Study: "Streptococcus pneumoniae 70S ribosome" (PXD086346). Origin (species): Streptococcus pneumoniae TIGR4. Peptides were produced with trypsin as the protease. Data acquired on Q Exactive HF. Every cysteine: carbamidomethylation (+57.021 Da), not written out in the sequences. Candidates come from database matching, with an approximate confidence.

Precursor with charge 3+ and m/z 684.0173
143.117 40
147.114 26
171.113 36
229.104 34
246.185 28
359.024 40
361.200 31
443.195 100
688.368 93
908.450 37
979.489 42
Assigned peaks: 143.117 = a2, 147.114 = y1, 171.113 = b2, 246.185 = y2, 443.195 = internal PMVD, 688.368 = y6, 908.450 = y8, 979.489 = y9
First choice: GLVESMANGVLAGYPMVDVK
Confidence in the match: fairly confident
Mods: none
Formula: C90H148N22O28S2
Error: +1.3 ppm
Share of listed intensity explained: 79%
Bonds covered: 6 of 19
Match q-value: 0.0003
Organism: Streptococcus pneumoniae
Residues the ladder does not order: G1-L2, V3-L11, G13-Y14, P15-D18